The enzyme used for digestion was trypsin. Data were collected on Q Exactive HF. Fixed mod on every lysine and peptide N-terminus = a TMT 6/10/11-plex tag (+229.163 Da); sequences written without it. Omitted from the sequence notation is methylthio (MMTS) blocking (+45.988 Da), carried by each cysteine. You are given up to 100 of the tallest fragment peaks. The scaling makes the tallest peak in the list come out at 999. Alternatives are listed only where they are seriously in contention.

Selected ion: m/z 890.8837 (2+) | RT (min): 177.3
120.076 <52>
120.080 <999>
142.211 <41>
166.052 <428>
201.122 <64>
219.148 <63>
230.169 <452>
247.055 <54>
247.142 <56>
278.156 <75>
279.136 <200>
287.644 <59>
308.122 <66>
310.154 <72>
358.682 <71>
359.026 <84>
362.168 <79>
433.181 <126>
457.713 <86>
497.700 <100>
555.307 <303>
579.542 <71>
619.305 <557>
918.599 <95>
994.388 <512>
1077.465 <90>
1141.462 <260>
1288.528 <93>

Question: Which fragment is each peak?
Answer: imm(F) at 120.080, y1 at 166.052, int(FV-CO) at 219.148, whole tag at 230.169, int(PC) at 247.055, int(FV) at 247.142, y2 at 279.136, int(FVD) at 362.168, b4-CH4SO at 555.307, b4 at 619.305, b7 at 994.388, b8-CH4SO at 1077.465, b8 at 1141.462, b9 at 1288.528

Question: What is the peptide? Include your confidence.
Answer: AM[+15.9949]GNPCEFFVDIM[+15.9949], firm

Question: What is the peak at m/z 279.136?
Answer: That's y2 at m/z 279.136, in other words the last 2 residues (IM), charge 1+.

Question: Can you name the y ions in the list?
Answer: y1 and y2.

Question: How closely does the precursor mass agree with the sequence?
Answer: The expected m/z is 890.8844, making the error -0.8 ppm.